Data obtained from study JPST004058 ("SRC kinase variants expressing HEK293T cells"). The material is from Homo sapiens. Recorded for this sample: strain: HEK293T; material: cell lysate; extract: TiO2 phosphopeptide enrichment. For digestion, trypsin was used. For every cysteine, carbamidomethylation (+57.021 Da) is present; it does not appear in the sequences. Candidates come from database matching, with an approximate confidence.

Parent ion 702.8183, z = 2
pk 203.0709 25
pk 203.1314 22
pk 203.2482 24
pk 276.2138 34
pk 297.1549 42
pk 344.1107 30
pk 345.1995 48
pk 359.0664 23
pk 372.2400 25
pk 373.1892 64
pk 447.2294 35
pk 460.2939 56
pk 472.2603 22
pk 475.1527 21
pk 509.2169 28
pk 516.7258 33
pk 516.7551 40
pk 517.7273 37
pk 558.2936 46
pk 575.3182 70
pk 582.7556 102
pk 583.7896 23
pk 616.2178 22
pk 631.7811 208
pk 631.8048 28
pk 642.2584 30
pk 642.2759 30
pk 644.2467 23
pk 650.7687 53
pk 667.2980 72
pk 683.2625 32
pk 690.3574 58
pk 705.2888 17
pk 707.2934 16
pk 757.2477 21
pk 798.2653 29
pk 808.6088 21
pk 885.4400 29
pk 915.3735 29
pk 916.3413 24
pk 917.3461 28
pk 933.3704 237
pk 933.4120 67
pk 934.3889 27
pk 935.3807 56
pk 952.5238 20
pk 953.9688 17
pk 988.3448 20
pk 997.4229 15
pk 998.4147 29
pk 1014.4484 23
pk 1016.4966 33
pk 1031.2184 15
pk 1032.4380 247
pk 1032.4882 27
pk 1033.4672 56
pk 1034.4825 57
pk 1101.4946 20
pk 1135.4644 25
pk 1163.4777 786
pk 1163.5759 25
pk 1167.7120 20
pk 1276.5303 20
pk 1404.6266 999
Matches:
* AAVMVY[Phospho]DDANKK	very high
Cleavages seen: 7 of 11; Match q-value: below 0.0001; Protein's organism: Homo sapiens; Order taken from the database: Y6-D7, A9-K12
Annotation:
pk 203.0709 25 "unknown"
pk 203.1314 22 "unknown"
pk 203.2482 24 "unknown"
pk 276.2138 34 "unknown"
pk 297.1549 42 "unknown"
pk 344.1107 30 "unknown"
pk 345.1995 48 "unknown"
pk 359.0664 23 "int Y[Phospho]D"
pk 372.2400 25 "unknown"
pk 373.1892 64 "b4+"
pk 447.2294 35 "unknown"
pk 460.2939 56 "y4+"
pk 472.2603 22 "b5+"
pk 475.1527 21 "unknown"
pk 509.2169 28 "unknown"
pk 516.7258 33 "y8++"
pk 516.7551 40 "unknown"
pk 517.7273 37 "unknown"
pk 558.2936 46 "y5-NH3+"
pk 575.3182 70 "y5+"
pk 582.7556 102 "unknown"
pk 583.7896 23 "unknown"
pk 616.2178 22 "unknown"
pk 631.7811 208 "y10++"
pk 631.8048 28 "unknown"
pk 642.2584 30 "unknown"
pk 642.2759 30 "unknown"
pk 644.2467 23 "unknown"
pk 650.7687 53 "unknown"
pk 667.2980 72 "y11++"
pk 683.2625 32 "unknown"
pk 690.3574 58 "unknown"
pk 705.2888 17 "unknown"
pk 707.2934 16 "unknown"
pk 757.2477 21 "unknown"
pk 798.2653 29 "unknown"
pk 808.6088 21 "unknown"
pk 885.4400 29 "unknown"
pk 915.3735 29 "y7-H2O+"
pk 916.3413 24 "y7-NH3+"
pk 917.3461 28 "y7-NH3+ isotope"
pk 933.3704 237 "y7+"
pk 933.4120 67 "unknown"
pk 934.3889 27 "unknown"
pk 935.3807 56 "unknown"
pk 952.5238 20 "unknown"
pk 953.9688 17 "unknown"
pk 988.3448 20 "unknown"
pk 997.4229 15 "unknown"
pk 998.4147 29 "unknown"
pk 1014.4484 23 "y8-H2O+"
pk 1016.4966 33 "unknown"
pk 1031.2184 15 "unknown"
pk 1032.4380 247 "y8+"
pk 1032.4882 27 "unknown"
pk 1033.4672 56 "unknown"
pk 1034.4825 57 "unknown"
pk 1101.4946 20 "unknown"
pk 1135.4644 25 "unknown"
pk 1163.4777 786 "y9+"
pk 1163.5759 25 "unknown"
pk 1167.7120 20 "unknown"
pk 1276.5303 20 "unknown"
pk 1404.6266 999 "prec+"